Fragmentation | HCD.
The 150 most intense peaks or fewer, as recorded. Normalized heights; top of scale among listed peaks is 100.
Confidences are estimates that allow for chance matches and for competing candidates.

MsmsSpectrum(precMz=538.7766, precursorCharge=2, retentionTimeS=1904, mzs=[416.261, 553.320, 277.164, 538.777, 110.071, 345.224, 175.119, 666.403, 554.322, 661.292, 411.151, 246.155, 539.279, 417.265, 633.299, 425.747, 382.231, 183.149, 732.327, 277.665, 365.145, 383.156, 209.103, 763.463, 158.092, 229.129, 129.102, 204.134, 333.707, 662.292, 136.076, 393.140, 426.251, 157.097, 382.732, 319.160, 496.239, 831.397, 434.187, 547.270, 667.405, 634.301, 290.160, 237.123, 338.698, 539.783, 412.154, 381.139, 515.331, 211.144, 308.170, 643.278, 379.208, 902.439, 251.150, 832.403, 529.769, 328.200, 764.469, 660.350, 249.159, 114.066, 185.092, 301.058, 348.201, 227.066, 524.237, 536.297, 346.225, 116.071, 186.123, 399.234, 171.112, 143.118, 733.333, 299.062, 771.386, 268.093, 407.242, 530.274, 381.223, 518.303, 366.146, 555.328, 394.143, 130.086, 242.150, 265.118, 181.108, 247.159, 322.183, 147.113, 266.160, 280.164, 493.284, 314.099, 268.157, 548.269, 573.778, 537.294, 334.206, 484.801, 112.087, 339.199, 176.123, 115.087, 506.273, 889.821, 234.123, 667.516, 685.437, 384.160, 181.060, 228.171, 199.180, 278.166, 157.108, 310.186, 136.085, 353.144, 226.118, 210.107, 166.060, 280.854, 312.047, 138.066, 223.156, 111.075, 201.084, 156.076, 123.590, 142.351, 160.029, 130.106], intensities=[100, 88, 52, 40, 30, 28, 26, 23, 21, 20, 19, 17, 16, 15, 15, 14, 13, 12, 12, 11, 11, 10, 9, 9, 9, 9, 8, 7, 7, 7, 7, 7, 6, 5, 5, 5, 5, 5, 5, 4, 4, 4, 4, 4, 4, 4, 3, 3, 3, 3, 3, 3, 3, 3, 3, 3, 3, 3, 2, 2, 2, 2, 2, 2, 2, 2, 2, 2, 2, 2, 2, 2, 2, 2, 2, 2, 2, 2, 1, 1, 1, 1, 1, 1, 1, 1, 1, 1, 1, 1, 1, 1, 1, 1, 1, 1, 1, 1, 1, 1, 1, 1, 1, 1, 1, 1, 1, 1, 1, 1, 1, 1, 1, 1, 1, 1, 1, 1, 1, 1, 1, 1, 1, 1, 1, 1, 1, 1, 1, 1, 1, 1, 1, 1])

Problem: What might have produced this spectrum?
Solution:
1) [Gln->pyro-Glu]-QDSPLHAVAR (99%)

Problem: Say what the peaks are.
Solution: 175.119 = y1 | 246.155 = y2 | 345.224 = y3 | 416.261 = y4 | 553.320 = y5 | 277.164 = y5++ | 666.403 = y6 | 333.707 = y6++ | 763.463 = y7 | 382.231 = y7++ | 425.747 = y8++ | 227.066 = b2 | 314.099 = b3 | 411.151 = b4 | 524.237 = b5 | 661.292 = b6 | 732.327 = b7 | 831.397 = b8 | 902.439 = b9 | 157.108 = y1-H2O | 158.092 = y1-NH3 | 229.129 = y2-NH3 | 328.200 = y3-NH3 | 399.234 = y4-NH3 | 536.297 = y5-NH3 | 393.140 = b4-H2O | 643.278 = b6-H2O | 383.156 = a4 | 496.239 = a5 | 633.299 = a6 | 529.769 = prec-H2O++ | 538.777 = prec++ | 143.118 = int(AV-CO) | 157.097 = int(SP-CO) | 171.112 = int(AV) | 181.108 = int(HA-CO) | 183.149 = int(PL-CO) | 185.092 = int(SP) | 209.103 = int(HA) | 211.144 = int(PL) | 223.156 = int(LH-CO) | 242.150 = int(AVA) | 251.150 = int(LH) | 308.170 = int(HAV) | 348.201 = int(PLH) | 379.208 = int(HAVA) | 110.071 = Imm-H | 112.087 = Imm-R-NH3 | 111.075 = Imm-H isotope | 176.123 = y1 isotope | 210.107 = int(HA) isotope | 247.159 = y2 isotope | 277.665 = y5++ isotope | 278.166 = y5++ 2nd isotope | 334.206 = y6++ isotope | 346.225 = y3 isotope | 382.732 = y7++ isotope | 384.160 = a4 isotope | 394.143 = b4-H2O isotope | 412.154 = b4 isotope | 417.265 = y4 isotope | 426.251 = y8++ isotope | 530.274 = prec-H2O++ isotope | 539.279 = prec++ isotope | 539.783 = prec++ 2nd isotope | 554.322 = y5 isotope | 555.328 = y5 2nd isotope | 634.301 = a6 isotope | 662.292 = b6 isotope | 667.405 = y6 isotope | 733.333 = b7 isotope | 764.469 = y7 isotope | 832.403 = b8 isotope

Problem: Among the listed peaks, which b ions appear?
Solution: b2, b3, b4, b5, b6, b7, b8 and b9.

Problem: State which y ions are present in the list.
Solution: y1, y2, y3, y4, y5, y6, y7 and y8.

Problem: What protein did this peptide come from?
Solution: Ankyrin repeat and SOCS box protein 9 (ASB9, Q96DX5), residues 199 to 208.

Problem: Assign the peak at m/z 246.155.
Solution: Identity of m/z 246.155: y2 - the last 2 residues (AR), charge 1+.